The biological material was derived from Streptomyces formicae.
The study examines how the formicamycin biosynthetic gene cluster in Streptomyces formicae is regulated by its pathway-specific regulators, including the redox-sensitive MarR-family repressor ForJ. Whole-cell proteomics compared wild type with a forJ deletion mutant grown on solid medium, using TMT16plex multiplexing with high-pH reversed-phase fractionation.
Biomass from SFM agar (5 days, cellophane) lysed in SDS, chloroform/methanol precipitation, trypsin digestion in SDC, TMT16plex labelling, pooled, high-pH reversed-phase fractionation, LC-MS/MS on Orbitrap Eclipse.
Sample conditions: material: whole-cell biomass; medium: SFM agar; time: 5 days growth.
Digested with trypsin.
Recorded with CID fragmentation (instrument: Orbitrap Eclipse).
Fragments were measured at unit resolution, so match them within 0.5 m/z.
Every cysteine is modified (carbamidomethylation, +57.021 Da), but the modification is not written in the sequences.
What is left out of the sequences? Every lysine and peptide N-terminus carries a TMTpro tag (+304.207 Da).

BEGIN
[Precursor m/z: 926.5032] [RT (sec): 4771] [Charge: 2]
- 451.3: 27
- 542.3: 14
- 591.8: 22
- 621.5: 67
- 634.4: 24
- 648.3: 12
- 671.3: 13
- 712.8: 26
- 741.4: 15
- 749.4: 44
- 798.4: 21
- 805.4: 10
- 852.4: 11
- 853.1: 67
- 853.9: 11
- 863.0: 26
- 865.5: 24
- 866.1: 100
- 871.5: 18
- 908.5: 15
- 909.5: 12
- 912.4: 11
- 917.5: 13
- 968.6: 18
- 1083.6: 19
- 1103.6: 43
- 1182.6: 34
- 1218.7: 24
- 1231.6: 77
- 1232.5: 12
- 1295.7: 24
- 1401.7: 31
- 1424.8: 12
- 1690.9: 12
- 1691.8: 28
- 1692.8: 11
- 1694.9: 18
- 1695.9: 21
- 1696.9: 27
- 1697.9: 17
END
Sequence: TLDDYGFDGIK - 99%
PTMs: only the fixed ones
Precursor error: +0.4 ppm
Matched intensity: 39%
Cleavages seen: 5 of 10
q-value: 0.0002
From protein: Amidohydrolase-related domain-containing protein (KY5_0294c, A0A291Q146)
Protein's organism: Streptomyces formicae
Precursor neutral mass: 1850.992 Da
Residues the ladder does not order: T1-D3, G6-D8, G9-I10
Peak annotations:
* 451.3 = y1+
* 621.5 = y3+
* 634.4 = b3+
* 749.4 = b4+
* 865.5 = y5-H2O+
* 912.4 = b5+
* 917.5 = prec-H2O++
* 1103.6 = y7+
* 1218.7 = y8+
* 1231.6 = b8+
* 1232.5 = b8+ M+1
* 1401.7 = b10+